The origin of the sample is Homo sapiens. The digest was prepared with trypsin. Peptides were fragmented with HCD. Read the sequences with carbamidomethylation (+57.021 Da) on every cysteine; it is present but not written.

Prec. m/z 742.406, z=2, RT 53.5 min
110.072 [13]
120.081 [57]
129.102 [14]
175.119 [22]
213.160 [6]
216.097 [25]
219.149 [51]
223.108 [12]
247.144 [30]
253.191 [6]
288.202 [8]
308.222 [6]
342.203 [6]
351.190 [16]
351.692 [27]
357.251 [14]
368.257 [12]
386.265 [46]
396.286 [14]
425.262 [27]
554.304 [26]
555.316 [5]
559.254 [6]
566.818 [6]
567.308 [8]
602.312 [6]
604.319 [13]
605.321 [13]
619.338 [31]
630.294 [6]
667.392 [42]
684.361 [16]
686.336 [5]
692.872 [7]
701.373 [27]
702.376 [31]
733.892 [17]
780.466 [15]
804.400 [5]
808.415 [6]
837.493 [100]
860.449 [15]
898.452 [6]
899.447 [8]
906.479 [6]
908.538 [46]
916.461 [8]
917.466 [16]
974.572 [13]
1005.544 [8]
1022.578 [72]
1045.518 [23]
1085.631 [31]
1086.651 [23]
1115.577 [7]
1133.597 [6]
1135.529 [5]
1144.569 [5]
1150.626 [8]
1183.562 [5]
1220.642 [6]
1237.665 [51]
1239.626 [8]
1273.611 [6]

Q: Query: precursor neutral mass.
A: In daltons, 1482.797, from (m/z − 1.00728) × 2.

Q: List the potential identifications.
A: VFSQNAGLLEHLR
Confidence: confident, 99%

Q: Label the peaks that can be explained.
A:
110.072 H immonium
120.081 F immonium
175.119 y1
216.097 int(SQ)
219.149 a2
247.144 b2
288.202 y2
425.262 y3
554.304 y4
559.254 b5-17
566.818 y10-18^2
567.308 y10-17^2
619.338 y11^2
630.294 b6-17
667.392 y5
684.361 y12-17^2
686.336 b7-18
692.872 y12^2
733.892 precursor-17^2
780.466 y6
837.493 y7
908.538 y8
1005.544 y9-17
1022.578 y9
1133.597 y10-17
1150.626 y10
1220.642 y11-17
1237.665 y11

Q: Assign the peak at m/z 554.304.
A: At m/z 554.304: y4, corresponding to the last 4 residues (EHLR), charge 1+.

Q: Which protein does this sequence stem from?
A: Zinc finger and SCAN domain-containing protein 26 (ZSCAN26, Q16670), residues 318 to 330.